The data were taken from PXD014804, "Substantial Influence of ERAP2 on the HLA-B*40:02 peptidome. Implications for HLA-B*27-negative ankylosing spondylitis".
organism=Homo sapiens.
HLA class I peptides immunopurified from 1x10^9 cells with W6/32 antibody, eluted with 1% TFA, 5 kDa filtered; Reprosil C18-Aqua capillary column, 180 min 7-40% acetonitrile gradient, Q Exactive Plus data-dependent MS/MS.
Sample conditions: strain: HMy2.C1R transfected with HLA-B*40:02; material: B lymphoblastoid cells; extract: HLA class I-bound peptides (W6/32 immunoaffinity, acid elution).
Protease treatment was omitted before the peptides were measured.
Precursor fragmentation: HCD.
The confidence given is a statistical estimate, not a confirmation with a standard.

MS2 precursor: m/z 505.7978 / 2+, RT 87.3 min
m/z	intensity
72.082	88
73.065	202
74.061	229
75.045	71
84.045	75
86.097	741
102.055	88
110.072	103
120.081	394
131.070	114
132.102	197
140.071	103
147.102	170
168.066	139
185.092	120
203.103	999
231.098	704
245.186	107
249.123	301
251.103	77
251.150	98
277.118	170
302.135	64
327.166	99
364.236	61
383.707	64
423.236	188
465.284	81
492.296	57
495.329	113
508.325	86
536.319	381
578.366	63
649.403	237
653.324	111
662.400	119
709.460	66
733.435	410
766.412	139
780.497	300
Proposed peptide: TEATLHLLL
Conf.: secure
Next best: none in contention
Error: +0.2 ppm
Explained intensity: 58%
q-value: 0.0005
Source protein: Nucleoporin NUP188 (NUP188, Q5SRE5)
Protein positions: 1333-1341
Protein's organism: Homo sapiens
Precursor neutral mass: 1009.581 Da
Residues whose order the peaks leave open: T1-E2, T4-L5
Explained peaks: {"74.06": "a1", "84.05": "imm. E-18", "86.10": "imm. L/I", "102.06": "imm. E", "110.07": "imm. H", "132.10": "y1", "203.10": "a2", "231.10": "b2", "245.19": "y2", "251.15": "internal-LH", "302.14": "b3", "327.17": "b6^2", "364.24": "internal-LHL", "383.71": "b7^2", "423.24": "internal-ATLH", "465.28": "internal-TLHL", "495.33": "y4", "653.32": "b6", "709.46": "y6", "766.41": "b7", "780.50": "y7"}